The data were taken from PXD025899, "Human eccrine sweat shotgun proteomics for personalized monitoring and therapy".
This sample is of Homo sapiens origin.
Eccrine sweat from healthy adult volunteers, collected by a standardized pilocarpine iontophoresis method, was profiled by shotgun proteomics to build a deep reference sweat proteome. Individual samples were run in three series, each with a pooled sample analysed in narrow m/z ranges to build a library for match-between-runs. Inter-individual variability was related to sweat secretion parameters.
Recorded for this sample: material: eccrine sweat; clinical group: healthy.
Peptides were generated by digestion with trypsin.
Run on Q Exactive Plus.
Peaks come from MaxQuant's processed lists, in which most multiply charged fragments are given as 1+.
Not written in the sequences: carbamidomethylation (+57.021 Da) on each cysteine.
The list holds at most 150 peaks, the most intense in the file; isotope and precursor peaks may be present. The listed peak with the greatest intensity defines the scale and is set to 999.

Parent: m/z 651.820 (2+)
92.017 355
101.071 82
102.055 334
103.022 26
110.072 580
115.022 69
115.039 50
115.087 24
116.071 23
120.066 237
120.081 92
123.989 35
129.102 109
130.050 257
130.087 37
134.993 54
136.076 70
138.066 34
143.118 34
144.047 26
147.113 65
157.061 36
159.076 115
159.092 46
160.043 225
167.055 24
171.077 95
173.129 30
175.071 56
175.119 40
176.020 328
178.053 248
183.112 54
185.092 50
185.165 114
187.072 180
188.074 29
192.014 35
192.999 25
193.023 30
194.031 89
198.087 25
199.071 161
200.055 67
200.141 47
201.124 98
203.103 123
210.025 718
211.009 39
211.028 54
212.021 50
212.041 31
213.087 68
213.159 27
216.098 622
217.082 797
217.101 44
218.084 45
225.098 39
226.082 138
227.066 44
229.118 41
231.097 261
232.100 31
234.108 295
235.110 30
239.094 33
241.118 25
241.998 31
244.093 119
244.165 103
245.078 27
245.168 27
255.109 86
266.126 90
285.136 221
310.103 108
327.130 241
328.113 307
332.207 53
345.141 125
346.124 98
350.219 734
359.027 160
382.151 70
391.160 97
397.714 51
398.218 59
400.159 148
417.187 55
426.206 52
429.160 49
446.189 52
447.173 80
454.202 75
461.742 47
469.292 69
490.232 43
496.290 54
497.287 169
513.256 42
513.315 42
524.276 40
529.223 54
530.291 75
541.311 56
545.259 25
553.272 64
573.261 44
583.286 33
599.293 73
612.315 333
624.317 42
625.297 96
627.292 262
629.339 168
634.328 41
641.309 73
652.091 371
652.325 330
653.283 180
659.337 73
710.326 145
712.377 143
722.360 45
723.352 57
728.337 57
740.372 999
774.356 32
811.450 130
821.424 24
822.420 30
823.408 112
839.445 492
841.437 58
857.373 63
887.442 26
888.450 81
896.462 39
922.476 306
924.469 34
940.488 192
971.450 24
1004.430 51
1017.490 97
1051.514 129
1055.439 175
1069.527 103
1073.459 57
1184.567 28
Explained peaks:
* 120.066 = y1
* 234.108 = y2
* 213.159 = b2
* 350.219 = b3
* 497.287 = b4
* 612.315 = b5
* 740.372 = b6
* 839.445 = b7
* 940.488 = b8
* 1069.527 = b9
* 102.055 = y1-H2O
* 216.098 = y2-H2O
* 217.082 = y2-NH3
* 345.141 = y3-H2O
* 346.124 = y3-NH3
* 446.189 = y4-H2O
* 447.173 = y4-NH3
* 545.259 = y5-H2O
* 1073.459 = y9-NH3
* 332.207 = b3-H2O
* 722.360 = b6-H2O
* 723.352 = b6-NH3
* 821.424 = b7-H2O
* 822.420 = b7-NH3
* 922.476 = b8-H2O
* 461.742 = b8-H2O^2
* 1051.514 = b9-H2O
* 583.286 = b10-H2O^2
* 185.165 = a2
* 469.292 = a4
* 712.377 = a6
* 811.450 = a7
* 173.129 = int(VT-CO)
* 183.112 = int(VT-H2O)
* 201.124 = int(VT)
* 203.103 = int(TE-CO)
* 213.087 = int(TE-H2O)
* 231.097 = int(TE)
* 244.093 = int(DQ)
* 285.136 = int(HF)
* 391.160 = int(FDQ)
* 398.218 = int(LHF)
* 400.159 = int(HFD)
* 490.232 = int(FDQV)
* 101.071 = imm Q
* 110.072 = imm H
* 120.081 = imm F
* 217.101 = y2-H2O+i
* 218.084 = y2-NH3+i
* 232.100 = int(TE)+i
* 235.110 = y2+i
Ranking:
- VLHFDQVTENT (secure, 99%)
Molecular formula: C57H87N15O20; Observed mass: 1301.625 Da